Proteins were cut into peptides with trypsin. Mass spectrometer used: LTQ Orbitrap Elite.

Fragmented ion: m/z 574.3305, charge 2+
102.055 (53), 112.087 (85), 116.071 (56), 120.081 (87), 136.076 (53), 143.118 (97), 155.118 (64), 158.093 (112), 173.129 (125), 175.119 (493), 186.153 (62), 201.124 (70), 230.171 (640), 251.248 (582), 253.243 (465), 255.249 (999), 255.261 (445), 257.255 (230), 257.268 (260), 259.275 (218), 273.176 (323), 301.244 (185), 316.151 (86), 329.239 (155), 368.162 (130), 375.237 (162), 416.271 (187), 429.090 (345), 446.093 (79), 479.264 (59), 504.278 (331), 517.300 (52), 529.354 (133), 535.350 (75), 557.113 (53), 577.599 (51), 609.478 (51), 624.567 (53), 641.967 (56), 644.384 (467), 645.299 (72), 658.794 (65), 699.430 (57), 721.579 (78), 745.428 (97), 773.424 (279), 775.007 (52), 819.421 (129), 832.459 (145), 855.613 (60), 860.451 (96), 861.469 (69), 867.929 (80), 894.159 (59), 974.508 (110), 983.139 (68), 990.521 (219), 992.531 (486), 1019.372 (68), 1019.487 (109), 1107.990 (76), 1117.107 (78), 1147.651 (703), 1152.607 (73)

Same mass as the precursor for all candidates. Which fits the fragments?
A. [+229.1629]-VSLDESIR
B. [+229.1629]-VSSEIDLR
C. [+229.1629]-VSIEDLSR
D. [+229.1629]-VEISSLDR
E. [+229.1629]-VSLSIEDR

Choice A ([+229.1629]-VSLDESIR). Matches among the b and y ions: 10 for A, 6 for B, 7 for C, 4 for D and 5 for E.

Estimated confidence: 0.99
Peak identities: p at 1147.651, intact tag at 230.171, y1 at 175.119, b4 at 644.384, y4 at 504.278, b5 at 773.424, b2 at 416.271, a1 at 301.244, y3 at 375.237, b1 at 329.239, a6 at 832.459, b3 at 529.354, y7 at 819.421, y1-NH3 at 158.093, a5 at 745.428, b6 at 860.451, SLD internal at 316.151, imm. R-NH3 at 112.087, imm. E at 102.055